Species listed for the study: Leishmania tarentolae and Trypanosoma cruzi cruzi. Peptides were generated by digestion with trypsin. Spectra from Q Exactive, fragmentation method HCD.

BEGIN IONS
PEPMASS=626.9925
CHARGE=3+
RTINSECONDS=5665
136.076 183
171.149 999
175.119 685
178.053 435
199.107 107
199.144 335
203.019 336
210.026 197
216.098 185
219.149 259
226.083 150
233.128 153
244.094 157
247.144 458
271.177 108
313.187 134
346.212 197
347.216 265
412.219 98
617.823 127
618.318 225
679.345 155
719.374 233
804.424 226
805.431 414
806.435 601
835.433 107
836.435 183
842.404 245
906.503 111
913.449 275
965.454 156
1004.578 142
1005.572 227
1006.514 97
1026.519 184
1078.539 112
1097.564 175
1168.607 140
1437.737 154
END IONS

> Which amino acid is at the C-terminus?
That is lysine (K).

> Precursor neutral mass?
By the relation M = (m/z − 1.00728) × 3, M is 1877.956 Da.

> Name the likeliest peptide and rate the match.
VVNEPTAAALAYGMDKTK
Match confidence: secure, 99%

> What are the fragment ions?
679.345: y6, 842.404: y7, 913.449: y8, 1026.519: y9, 1097.564: y10, 1168.607: y11, 1437.737: y14, 719.374: y14²⁺, 199.144: b2, 313.187: b3, 835.433: b9-H2O, 171.149: a2, 412.219: internal PTAAA, 136.076: Y immonium

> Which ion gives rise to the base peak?
m/z 171.149 is due to a2, that is, the first 2 residues (VV), charge 1+, minus CO.

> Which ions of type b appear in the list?
b2 and b3.

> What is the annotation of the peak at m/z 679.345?
m/z 679.345 is identified as y6, representing the last 6 residues (GMDKTK), charge 1+.